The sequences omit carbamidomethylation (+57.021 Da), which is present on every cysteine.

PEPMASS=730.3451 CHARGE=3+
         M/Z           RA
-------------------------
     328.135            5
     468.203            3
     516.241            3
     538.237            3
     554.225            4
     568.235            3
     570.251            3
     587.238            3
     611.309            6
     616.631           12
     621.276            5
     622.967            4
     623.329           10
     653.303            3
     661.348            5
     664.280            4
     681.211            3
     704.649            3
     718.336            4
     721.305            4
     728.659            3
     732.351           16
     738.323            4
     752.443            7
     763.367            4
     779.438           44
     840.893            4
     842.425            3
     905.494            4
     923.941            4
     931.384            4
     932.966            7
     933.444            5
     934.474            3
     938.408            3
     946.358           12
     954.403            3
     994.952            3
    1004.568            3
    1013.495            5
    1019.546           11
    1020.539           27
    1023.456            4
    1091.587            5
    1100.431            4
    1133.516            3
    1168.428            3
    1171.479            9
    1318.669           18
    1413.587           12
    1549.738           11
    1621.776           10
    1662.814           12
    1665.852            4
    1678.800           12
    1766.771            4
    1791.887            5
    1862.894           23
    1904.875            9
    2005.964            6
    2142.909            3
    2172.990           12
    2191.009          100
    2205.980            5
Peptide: YYAELCAPPGNSDPEHLKK 0.90
Mods: only the fixed ones
Theoretical neutral mass: 2188.0259 Da
Matched intensity: 15%
Bond coverage: 7 of 18
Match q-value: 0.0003
Protein: Phosphopentomutase (Pgm2, Q7TSV4)
Position in protein: 576-594
Measured neutral mass: 2188.013 Da
Order not fixed by the main ion series: C6-A7, P9-K19
Fragment ions: 611.31 y11++, 1318.67 y12, 1549.74 y14, 1662.81 y15, 1791.89 y16, 1862.89 y17, 1013.50 y18++

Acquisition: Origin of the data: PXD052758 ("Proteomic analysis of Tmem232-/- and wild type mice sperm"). Taxonomy: Mus musculus. Sample conditions: material: sperm from caudal epididymis; time: 8 weeks old; multiplexed genotypes: Tmem232 knockout and wild type. Protein digestion was performed with trypsin. The instrument used was timsTOF Pro. Fragments with a clear isotope pattern were recalculated as singly charged ions.